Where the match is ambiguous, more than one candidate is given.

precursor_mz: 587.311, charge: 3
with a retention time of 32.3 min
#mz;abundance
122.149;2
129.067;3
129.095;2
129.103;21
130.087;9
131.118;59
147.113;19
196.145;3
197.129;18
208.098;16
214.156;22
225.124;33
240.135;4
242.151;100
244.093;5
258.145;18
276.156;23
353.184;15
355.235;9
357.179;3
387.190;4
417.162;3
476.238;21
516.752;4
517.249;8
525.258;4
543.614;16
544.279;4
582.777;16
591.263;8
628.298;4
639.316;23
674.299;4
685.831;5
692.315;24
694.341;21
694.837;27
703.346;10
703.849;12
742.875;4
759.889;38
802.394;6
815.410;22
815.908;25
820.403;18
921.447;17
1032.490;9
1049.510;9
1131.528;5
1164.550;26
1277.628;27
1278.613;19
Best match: LQLQLDQTKTDAEEK
Estimated confidence: 0.99
Not ruled out: none found
Mods: none; Molecular formula: C74H126N20O29; Monoisotopic mass: 1758.9000 Da; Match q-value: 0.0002; From protein: PH domain-containing protein DDB_G0275795 (DDB_G0275795, Q1ZXL0); Location: 518-532; Residues whose order the peaks leave open: L1-Q2, A12-E13
Peaks accounted for: 242.15 b2; 759.89 y13++; 225.12 b2-NH3; 1277.63 y11; 694.84 y12-NH3++; 1164.55 y10; 815.91 y14-NH3++ isotope; 692.32 y6; 639.32 y11++; 276.16 y2; 815.41 y14-NH3++; 214.16 a2; 476.24 y4; 694.34 y12-H2O++; 129.10 y1-H2O; 147.11 y1; 820.40 y7; 258.15 y2-H2O; 921.45 y8; 582.78 y10++; 703.85 y12++ isotope; 703.35 y12++; 130.09 y1-NH3; 1049.51 y9; 355.24 b3; 1032.49 y9-NH3; 591.26 y5; 802.39 y7-H2O; 244.09 internal DQ; 525.26 y9++; 387.19 y3-H2O; 516.75 y9-NH3++; 674.30 y6-H2O; 742.88 b13++; 417.16 internal TDAE; 357.18 internal QLD

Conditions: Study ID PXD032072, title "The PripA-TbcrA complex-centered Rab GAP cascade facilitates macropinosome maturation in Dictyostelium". The sample under study is from Dictyostelium discoideum. Proteolysis was carried out with trypsin. Instrument and fragmentation method: Q Exactive, HCD.